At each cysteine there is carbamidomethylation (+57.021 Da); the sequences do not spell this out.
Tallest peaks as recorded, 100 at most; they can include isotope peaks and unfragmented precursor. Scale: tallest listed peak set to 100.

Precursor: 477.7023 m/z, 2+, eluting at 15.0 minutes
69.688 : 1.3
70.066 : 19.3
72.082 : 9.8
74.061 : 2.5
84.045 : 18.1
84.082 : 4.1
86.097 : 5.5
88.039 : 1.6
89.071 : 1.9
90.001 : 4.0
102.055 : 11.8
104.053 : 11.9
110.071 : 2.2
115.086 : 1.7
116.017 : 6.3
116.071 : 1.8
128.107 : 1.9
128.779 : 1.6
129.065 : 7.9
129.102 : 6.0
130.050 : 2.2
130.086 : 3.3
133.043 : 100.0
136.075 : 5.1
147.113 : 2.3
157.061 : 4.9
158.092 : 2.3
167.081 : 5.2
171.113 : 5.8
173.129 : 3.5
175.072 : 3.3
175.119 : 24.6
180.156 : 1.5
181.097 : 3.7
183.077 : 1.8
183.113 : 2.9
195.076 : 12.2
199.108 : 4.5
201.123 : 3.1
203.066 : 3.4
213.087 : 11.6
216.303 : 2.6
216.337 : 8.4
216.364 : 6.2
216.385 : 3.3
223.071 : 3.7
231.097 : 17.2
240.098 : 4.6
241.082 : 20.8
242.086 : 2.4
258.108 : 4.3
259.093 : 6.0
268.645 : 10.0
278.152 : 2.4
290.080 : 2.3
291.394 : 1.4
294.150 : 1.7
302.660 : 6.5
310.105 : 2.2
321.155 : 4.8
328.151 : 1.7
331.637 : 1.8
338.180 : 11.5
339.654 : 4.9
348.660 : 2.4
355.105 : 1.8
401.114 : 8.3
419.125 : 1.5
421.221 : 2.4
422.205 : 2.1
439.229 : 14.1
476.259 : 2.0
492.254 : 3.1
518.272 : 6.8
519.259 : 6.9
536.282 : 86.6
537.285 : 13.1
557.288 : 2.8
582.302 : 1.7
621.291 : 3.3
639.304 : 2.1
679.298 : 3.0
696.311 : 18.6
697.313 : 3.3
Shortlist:
  EECPTYR | 99%
PTMs: only the fixed ones
Molecular formula: C39H59N11O15S
Theoretical neutral mass: 953.3913 Da
Mass error: -1.3 ppm
Matched intensity: 69%
Cleavages seen: 5 of 6
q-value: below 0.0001
Protein: Protein disulfide-isomerase (EmuJ_000094600, A0A087VY02)
Position in protein: 306-312
Taxon: Echinococcus multilocularis
Peak identities:
y1: 175.119
y2: 338.180
y3: 439.229
y4: 536.282
y4^2: 268.645
y5: 696.311
y5^2: 348.660
b2: 259.093
b3: 419.125
y1-NH3: 158.092
y2-NH3: 321.155
y3-H2O: 421.221
y3-NH3: 422.205
y4-H2O: 518.272
y4-NH3: 519.259
y5-H2O^2: 339.654
b2-H2O: 241.082
b3-H2O: 401.114
a1: 102.055
a2: 231.097
internal-PT-CO: 171.113
internal-PT-H2O: 181.097
internal-PT: 199.108
internal-EC: 290.080
Imm-P: 70.066
Imm-T: 74.061
Imm-E-H2O: 84.045
Imm-C(cam): 133.043
Imm-Y: 136.075
b2-H2O+i: 242.086
y4+i: 537.285
y5+i: 697.313

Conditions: The sample was prepared from Echinococcus multilocularis. Sample conditions: material: metacestode vesicle tissue; method: nanoLC C18, Q Exactive, data-dependent label-free. Proteolysis was carried out with trypsin. Fragmentation type: HCD.